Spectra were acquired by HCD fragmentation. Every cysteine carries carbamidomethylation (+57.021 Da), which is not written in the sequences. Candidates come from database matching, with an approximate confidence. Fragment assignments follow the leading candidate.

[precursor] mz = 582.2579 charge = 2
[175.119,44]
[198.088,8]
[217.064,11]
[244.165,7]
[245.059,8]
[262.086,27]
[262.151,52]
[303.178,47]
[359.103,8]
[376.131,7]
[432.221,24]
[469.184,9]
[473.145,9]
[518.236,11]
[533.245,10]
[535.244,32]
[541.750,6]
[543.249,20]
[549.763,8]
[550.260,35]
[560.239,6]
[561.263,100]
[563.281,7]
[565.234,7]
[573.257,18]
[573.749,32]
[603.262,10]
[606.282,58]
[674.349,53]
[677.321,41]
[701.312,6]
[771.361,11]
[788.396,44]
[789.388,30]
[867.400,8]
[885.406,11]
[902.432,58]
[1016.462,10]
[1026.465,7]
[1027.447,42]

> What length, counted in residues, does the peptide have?
A total of 9 residues.

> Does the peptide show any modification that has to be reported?
Modified: yes (oxidation on M1).

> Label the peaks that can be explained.
175.119 y1 +R
303.178 y2 +Q
432.221 y3 +E
561.263 y4 +E
674.349 y5 +I
788.396 y6 +N
902.432 y7 +N
262.086 b2 +M[Oxidation]N
376.131 b3 +N
603.262 b5 +NI
543.249 y4-H2O
771.361 y6-NH3
885.406 y7-NH3
198.088 b2-CH4SO
245.059 b2-NH3
359.103 b3-NH3
473.145 b4-NH3
550.260 precursor-CH4SO^2+
573.257 precursor-H2O^2+
573.749 precursor-NH3^2+

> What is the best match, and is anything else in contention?
M[Oxidation]NNNIEEQR
Confidence: 99%
Competing matches: nothing close

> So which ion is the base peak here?
The ion y4 accounts for m/z 561.263: the last 4 residues (EEQR), charge 1+.

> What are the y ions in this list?
y1, y2, y3, y4, y5, y6 and y7.

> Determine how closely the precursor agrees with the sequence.
The calculated m/z comes out at 582.2591, for an error of -2.1 ppm.